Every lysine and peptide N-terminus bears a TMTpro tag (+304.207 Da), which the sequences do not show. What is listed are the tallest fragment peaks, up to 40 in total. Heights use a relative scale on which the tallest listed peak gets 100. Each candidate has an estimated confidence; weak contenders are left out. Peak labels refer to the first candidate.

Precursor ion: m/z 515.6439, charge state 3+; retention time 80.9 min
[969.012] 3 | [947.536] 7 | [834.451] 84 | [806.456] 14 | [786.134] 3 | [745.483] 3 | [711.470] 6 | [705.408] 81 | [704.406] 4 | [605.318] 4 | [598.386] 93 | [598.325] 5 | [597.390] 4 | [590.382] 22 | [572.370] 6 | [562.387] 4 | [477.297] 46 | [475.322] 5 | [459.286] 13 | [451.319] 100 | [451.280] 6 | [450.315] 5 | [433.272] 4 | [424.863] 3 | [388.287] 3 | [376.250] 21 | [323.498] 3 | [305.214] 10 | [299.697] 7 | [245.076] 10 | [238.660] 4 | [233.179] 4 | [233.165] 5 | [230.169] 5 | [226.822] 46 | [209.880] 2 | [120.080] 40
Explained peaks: 451.32 [y1 +K], 598.39 [y2 +F], 299.70 [y2(2+)], 711.47 [y3 +L], 376.25 [b1 +A], 477.30 [b2 +T], 590.38 [b3 +I], 705.41 [b4 +D], 834.45 [b5 +E], 947.54 [b6 +L], 459.29 [b2-H2O], 572.37 [b3-H2O], 562.39 [a3], 806.46 [a5], 245.08 [int. DE], 120.08 [immonium F], 305.21 [intact tag]
ID: ATIDELFK
How sure: 99%
Share of listed intensity explained: 82%
Bond coverage: 7 of 7
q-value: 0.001
From protein: Twitching motility protein (pilT, Q6MGS0)
Taxon: Bdellovibrio bacteriovorus
Precursor neutral mass: 1543.910 Da
Residues whose order the peaks leave open: none

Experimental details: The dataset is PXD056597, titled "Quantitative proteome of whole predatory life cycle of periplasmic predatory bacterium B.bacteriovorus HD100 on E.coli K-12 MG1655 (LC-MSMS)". The sample under study is from Bdellovibrio bacteriovorus HD100. Experimental condition: strain: HD100 and K-12 MG1655; material: cell pellet; genotype: wild type; medium: Ca/HEPES buffer. The proteins were cleaved with trypsin. The peptides were measured on Orbitrap Fusion Lumos.